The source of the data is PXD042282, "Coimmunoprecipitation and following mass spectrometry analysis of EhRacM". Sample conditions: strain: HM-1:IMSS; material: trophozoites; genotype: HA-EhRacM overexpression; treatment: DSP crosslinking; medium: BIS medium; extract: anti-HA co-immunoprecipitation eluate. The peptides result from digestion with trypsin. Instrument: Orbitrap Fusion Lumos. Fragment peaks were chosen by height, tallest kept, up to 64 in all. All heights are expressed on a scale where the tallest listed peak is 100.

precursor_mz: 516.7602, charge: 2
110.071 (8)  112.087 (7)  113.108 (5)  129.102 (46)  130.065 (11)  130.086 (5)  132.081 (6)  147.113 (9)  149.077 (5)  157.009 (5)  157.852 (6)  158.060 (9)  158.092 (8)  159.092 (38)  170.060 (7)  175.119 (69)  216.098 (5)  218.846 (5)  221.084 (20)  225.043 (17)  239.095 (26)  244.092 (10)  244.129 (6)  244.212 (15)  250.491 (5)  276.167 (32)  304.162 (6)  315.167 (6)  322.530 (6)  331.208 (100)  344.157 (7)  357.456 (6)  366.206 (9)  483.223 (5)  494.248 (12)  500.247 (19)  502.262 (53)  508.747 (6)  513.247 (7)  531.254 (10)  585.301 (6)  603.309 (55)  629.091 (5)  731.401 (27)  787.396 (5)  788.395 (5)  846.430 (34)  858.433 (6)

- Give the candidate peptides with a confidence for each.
  * WDKTPETR [near certain, 99%]

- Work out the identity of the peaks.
  175.119 -> y1 | 276.167 -> y2 | 502.262 -> y4 | 603.309 -> y5 | 731.401 -> y6 | 366.206 -> y6++ | 846.430 -> y7 | 531.254 -> b4 | 158.092 -> y1-NH3 | 585.301 -> y5-H2O | 513.247 -> b4-H2O | 244.129 -> DK internal | 112.087 -> imm(R-NH3) | 159.092 -> imm(W)

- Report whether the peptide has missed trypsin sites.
  Missed after K3; count 1.

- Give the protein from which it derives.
  Phosphoglucomutase/phosphomannomutase family protein (EHI_185280, C4M3Z6), residues 25 to 32.